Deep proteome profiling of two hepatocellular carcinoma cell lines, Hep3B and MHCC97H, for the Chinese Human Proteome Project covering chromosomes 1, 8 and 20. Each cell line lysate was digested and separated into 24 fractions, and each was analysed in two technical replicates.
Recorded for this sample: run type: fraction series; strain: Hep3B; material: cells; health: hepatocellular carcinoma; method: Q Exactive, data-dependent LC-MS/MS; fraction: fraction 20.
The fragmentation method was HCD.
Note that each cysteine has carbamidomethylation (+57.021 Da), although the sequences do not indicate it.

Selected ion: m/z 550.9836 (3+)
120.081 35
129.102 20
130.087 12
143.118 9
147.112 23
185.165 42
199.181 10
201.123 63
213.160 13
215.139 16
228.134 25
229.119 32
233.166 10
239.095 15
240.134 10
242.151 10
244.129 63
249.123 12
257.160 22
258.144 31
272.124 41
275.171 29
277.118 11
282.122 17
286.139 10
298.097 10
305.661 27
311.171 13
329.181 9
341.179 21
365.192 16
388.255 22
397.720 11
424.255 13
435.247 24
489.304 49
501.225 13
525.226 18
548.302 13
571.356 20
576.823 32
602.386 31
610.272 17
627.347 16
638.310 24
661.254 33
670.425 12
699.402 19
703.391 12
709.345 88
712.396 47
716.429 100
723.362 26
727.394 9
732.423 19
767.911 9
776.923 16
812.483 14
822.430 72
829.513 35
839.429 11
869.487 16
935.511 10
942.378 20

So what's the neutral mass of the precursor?
1649.929 Da, found by subtracting 1.00728 from the m/z and multiplying the difference by 3.

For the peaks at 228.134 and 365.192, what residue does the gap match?
The gap amounts to 137.058; the matching residue is histidine (H) at residue mass 137.059.

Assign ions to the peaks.
y1 = 147.11 | y2 = 275.17 | y3 = 388.26 | y4 = 489.30 | y5 = 602.39 | y6 = 716.43 | y7 = 829.51 | b2 = 228.13 | b3 = 365.19 | b4 = 525.23 | b5 = 638.31 | b6 = 709.35 | b7 = 822.43 | b8 = 935.51 | y1-H2O = 129.10 | y1-NH3 = 130.09 | y2-H2O = 257.16 | y2-NH3 = 258.14 | y6-NH3 = 699.40 | y7-NH3 = 812.48 | internal LT = 215.14 | internal LQ = 242.15 | internal HC = 298.10 | internal NLT-H2O = 311.17 | internal NLT = 329.18

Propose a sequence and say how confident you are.
VQHCLALLNLTLQK (confidence 99%)

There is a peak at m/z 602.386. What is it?
m/z 602.386 = y5; the last 5 residues (LTLQK), charge 1+.

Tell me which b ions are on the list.
b2, b3, b4, b5, b6, b7 and b8.

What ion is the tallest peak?
It is y6 at m/z 716.429: the last 6 residues (NLTLQK), charge 1+.

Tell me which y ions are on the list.
y1, y2, y3, y4, y5, y6 and y7.